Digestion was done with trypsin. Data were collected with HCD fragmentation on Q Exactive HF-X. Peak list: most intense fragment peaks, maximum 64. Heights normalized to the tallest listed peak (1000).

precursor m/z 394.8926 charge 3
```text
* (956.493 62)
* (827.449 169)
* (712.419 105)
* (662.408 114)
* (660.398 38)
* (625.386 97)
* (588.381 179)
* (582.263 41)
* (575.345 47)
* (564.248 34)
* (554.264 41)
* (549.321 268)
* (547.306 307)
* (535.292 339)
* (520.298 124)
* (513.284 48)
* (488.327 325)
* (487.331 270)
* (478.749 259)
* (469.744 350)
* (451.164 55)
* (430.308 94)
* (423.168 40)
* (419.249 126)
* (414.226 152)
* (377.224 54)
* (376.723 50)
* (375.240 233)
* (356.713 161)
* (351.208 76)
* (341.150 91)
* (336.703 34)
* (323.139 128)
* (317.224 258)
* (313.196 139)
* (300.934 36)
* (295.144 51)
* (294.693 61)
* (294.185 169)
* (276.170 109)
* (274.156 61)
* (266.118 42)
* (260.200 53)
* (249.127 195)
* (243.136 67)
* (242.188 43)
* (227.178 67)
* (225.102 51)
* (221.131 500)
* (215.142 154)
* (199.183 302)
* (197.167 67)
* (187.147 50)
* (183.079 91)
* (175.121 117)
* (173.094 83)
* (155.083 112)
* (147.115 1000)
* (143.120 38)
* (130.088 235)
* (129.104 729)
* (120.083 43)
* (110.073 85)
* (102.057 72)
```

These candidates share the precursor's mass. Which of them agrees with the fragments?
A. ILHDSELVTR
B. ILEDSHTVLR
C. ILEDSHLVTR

C
How many b and y ions match? 8 for A, 12 for B and 14 for C.

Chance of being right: 0.99
Peak assignments: 469.74 y8-H2O++ | 535.29 y9++ | 488.33 y4 | 199.18 a2 | 478.75 y8++ | 375.24 y3 | 827.45 y7 | 356.71 y6++ | 414.23 y7++ | 313.20 y5++ | 175.12 y1 | 276.17 y2 | 712.42 y6 | 625.39 y5 | 110.07 imm(H) | 102.06 imm(E) | 227.18 b2 | 956.49 y8